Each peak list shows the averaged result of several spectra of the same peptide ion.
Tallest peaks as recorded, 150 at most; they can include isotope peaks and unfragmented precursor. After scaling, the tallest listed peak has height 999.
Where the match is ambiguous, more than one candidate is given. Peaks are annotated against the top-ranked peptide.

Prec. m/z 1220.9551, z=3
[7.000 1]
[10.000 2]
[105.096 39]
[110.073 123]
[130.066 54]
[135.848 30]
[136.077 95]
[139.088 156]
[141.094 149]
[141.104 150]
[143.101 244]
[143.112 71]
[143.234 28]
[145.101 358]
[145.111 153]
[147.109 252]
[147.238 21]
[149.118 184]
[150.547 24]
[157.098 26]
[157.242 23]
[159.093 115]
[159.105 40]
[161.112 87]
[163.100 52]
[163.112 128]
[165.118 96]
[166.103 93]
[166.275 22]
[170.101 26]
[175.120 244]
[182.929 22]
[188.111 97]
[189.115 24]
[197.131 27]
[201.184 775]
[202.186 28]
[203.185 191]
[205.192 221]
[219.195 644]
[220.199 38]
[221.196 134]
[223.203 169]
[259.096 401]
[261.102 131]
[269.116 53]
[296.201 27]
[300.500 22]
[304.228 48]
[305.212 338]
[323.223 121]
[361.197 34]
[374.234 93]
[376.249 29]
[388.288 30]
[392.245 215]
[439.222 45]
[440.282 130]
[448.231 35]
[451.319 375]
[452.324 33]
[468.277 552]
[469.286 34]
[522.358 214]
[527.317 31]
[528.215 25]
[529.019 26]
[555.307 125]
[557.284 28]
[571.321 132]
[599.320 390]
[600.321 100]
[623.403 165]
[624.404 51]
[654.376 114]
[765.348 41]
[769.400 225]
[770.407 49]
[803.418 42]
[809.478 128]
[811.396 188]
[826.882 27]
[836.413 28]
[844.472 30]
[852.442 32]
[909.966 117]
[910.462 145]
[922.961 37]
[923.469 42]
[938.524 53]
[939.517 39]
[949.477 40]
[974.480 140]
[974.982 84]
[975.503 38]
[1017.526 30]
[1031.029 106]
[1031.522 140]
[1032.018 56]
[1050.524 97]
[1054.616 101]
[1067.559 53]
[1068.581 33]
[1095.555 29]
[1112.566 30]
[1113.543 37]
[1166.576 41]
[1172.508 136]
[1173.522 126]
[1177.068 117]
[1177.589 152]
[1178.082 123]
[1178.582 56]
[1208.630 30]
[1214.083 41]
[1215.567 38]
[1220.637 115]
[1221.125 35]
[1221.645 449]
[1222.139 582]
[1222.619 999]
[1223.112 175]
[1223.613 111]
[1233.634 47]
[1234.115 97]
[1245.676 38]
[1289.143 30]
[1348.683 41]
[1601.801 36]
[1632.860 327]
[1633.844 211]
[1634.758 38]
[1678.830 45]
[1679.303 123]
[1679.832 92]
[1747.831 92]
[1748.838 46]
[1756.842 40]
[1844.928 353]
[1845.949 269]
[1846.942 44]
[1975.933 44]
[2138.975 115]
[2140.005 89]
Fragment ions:
451.319 y1 +K[+304.2054]
522.358 y2 +A
623.403 y3 +T
809.478 y4 +W
938.524 y5 +E
1067.559 y6 +E
392.245 b1 +[+304.2054]-S
555.307 b2 +Y
654.376 b3 +V
769.400 b4 +D
1172.508 b7 +C[+57.0215]QD
852.442 b9²⁺ +K[+304.2054]V
909.966 b10²⁺ +D
974.480 b11²⁺ +E
1031.029 b12²⁺ +L
1112.566 b13²⁺ +Y
1177.068 b14²⁺ +E
1233.634 b15²⁺ +L
1050.524 y6-NH3
1177.589 y7-H2O
1289.143 b16-NH3²⁺
527.317 a2
836.413 internal C[+57.0215]QDK[+304.2054]
136.077 immonium Y
159.093 immonium W
305.212 intact tag
452.324 y1+i
624.404 y3+i
770.407 b4+i
910.462 b10²⁺+i
939.517 y5+i
974.982 b11²⁺+i
1031.522 b12²⁺+i
1032.018 b12²⁺+2i
1173.522 b7+i
1178.582 y7-H2O+i
1234.115 b15²⁺+i
Top candidate: [+304.2054]-SYVDC[+57.0215]QDK[+304.2054]VDELYELQEEWTAK[+304.2054]
Conf.: 0.99
Modifications: an iTRAQ 8-plex tag on the N-terminus, carbamidomethylation on C5, an iTRAQ 8-plex tag on K8 and an iTRAQ 8-plex tag on K22 | Intensity explained: 24% | Backbone bonds with an ion: 18 of 21 | Organism: Escherichia coli | Residues whose order the peaks leave open: C5-D7, K8-V9

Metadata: Species: Escherichia coli. The technique used to fragment the peptides was HCD.